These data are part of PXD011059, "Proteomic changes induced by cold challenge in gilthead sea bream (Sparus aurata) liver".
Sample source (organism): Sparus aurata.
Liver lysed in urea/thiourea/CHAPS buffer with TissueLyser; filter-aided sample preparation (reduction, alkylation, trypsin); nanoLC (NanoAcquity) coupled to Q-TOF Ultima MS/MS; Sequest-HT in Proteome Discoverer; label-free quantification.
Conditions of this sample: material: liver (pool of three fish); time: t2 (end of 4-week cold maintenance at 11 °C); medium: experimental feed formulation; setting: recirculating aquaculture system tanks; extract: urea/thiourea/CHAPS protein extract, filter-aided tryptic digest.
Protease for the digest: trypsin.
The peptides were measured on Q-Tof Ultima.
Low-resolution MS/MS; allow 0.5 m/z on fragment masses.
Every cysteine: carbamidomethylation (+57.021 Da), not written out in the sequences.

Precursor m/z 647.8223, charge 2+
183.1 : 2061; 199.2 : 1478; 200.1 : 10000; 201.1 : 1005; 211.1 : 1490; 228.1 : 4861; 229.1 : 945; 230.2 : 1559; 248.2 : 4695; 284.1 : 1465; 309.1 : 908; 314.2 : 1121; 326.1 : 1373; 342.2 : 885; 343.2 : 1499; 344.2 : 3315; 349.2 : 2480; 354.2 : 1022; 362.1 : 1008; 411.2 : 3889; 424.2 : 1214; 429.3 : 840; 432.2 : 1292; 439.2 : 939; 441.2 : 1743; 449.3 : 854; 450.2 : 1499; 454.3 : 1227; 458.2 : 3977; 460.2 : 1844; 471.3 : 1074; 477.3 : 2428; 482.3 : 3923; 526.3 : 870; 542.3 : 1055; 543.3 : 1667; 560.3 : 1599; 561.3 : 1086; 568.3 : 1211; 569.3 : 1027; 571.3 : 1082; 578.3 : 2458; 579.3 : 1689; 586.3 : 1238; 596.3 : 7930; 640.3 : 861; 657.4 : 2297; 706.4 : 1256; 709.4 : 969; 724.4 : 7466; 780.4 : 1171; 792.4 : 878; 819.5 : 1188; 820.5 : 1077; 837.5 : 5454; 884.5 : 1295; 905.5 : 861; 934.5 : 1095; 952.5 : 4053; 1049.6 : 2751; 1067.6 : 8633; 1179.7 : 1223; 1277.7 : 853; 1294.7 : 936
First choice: NLDDIKNAYTK - 99%
PTMs: none | Chemical formula: C56H91N15O20 | Calculated monoisotopic mass: 1293.6565 Da | Backbone bonds with an ion: 8 of 10 | Protein: Ba1 globin, like (HBE1, A0A671UR14) | Residues the ladder does not order: N1-L2, T10-K11
Peak assignments:
- 200.1: a2
- 211.1: b2-NH3
- 228.1: b2
- 230.2: y2-H2O
- 248.2: y2
- 326.1: b3-NH3
- 343.2: b3
- 411.2: y3
- 441.2: b4-NH3
- 458.2: b4
- 482.3: y4
- 543.3: a5
- 571.3: b5
- 578.3: y5-H2O
- 596.3: y5
- 706.4: y6-H2O
- 724.4: y6
- 819.5: y7-H2O
- 837.5: y7
- 884.5: b8
- 934.5: y8-H2O
- 952.5: y8
- 1049.6: y9-H2O
- 1067.6: y9